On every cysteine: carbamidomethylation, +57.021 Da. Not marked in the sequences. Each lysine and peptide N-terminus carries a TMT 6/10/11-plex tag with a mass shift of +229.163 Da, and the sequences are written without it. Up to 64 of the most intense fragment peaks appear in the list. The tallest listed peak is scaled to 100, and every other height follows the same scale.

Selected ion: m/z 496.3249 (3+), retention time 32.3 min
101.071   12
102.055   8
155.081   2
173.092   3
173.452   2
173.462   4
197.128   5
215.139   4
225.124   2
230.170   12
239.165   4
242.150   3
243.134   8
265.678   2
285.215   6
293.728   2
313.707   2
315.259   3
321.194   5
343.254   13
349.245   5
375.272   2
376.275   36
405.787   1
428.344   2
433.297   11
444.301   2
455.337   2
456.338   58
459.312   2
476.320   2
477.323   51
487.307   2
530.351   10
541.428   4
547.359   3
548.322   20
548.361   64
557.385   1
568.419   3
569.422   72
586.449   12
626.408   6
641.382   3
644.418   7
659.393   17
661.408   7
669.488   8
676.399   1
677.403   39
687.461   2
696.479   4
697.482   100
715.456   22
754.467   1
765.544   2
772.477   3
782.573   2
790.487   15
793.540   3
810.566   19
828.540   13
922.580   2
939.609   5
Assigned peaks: y1 +K at 376.275, y2 +T at 477.323, y2^2 at 239.165, y3 +A at 548.361, y4 +E at 677.403, y5 +L at 790.487, b1 +L at 343.254, b2 +L at 456.338, b3 +L at 569.422, b4 +Q at 697.482, b5 +L at 810.566, b6 +E at 939.609, y2-H2O at 459.312, y3-H2O at 530.351, y3-H2O^2 at 265.678, y4-H2O at 659.393, y5-H2O at 772.477, b5-NH3 at 793.540, b6-NH3 at 922.580, a1 at 315.259, a2 at 428.344, a3 at 541.428, a4 at 669.488, a5 at 782.573, internal AT-H2O at 155.081, internal AT at 173.092, internal LE-CO at 215.139, internal LE-H2O at 225.124, internal LQ at 242.150, internal LE at 243.134, imm(Q) at 101.071, imm(E) at 102.055, cleaved tag at 230.170
Likeliest peptide: LLLQLEATK (very strong, 99%)
Mods: only the fixed ones; Chemical formula: C63[13C]8H125N13[15N]2O18; Monoisotopic mass: 1485.9536 Da; Bonds covered: 8 of 8; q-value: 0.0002; Species: Homo sapiens; Measured neutral mass: 1485.953 Da; Residues the ladder does not order: none

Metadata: The sample was sourced from Homo sapiens. The proteins underwent trypsin digestion. Measured on Orbitrap Fusion (HCD).